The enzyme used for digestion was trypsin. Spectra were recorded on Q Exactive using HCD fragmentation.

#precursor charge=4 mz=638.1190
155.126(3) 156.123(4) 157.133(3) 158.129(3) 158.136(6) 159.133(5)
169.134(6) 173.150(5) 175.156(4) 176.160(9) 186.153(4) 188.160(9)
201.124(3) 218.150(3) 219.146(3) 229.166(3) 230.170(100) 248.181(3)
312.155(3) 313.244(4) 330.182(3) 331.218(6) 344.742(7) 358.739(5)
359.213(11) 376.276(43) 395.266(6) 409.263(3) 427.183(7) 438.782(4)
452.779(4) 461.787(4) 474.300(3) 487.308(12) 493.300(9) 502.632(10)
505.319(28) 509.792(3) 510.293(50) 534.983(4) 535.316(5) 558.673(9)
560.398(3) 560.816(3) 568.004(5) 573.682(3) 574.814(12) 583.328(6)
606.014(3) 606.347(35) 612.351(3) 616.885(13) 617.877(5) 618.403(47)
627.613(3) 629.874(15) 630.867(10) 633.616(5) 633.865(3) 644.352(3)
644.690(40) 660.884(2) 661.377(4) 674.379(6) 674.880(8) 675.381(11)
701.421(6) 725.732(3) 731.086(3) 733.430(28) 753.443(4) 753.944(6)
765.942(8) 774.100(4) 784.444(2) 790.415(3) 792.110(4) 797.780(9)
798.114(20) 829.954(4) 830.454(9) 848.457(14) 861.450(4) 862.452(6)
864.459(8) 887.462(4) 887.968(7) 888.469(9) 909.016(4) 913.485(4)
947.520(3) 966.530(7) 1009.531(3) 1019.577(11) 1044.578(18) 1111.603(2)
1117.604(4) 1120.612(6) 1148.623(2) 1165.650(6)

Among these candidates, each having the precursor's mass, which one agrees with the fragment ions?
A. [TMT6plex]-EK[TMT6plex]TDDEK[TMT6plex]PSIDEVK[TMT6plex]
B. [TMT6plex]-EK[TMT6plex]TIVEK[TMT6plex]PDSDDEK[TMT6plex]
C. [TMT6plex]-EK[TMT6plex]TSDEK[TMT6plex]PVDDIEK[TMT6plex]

Candidate C, [TMT6plex]-EK[TMT6plex]TSDEK[TMT6plex]PVDDIEK[TMT6plex]. For the b and y ions, the match counts are 5 for A, 6 for B and 26 for C.

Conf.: confident
Fragment matches: 230.170 -> tag ion; 510.293 -> b(5)++; 618.403 -> y(3); 376.276 -> y(1); 644.690 -> b(11)+++; 606.347 -> b(10)+++; 733.430 -> y(4); 505.319 -> y(2); 1044.578 -> y(7); 848.457 -> y(5); 574.814 -> b(6)++; 487.308 -> y(2)-H2O; 359.213 -> b(1); 1019.577 -> b(5); 502.632 -> b(7)+++; 830.454 -> y(5)-H2O; 765.942 -> y(9)++; 966.530 -> b(11)++; 427.183 -> PVDD internal; 331.218 -> a(1); 701.421 -> y(8)++; 753.944 -> b(7)++ 13C; 568.004 -> b(9)+++; 633.616 -> parent-H2O++++; 358.739 -> b(2)++; 535.316 -> b(8)+++ 13C; 753.443 -> b(7)++; 661.377 -> K[TMT6plex]TSD internal; 909.016 -> b(10)++; 452.779 -> b(4)++; 534.983 -> b(8)+++; 312.155 -> PVD internal; 633.865 -> parent-NH3++++; 947.520 -> y(6); 409.263 -> b(3)++; 731.086 -> y(13)+++; 1148.623 -> b(6)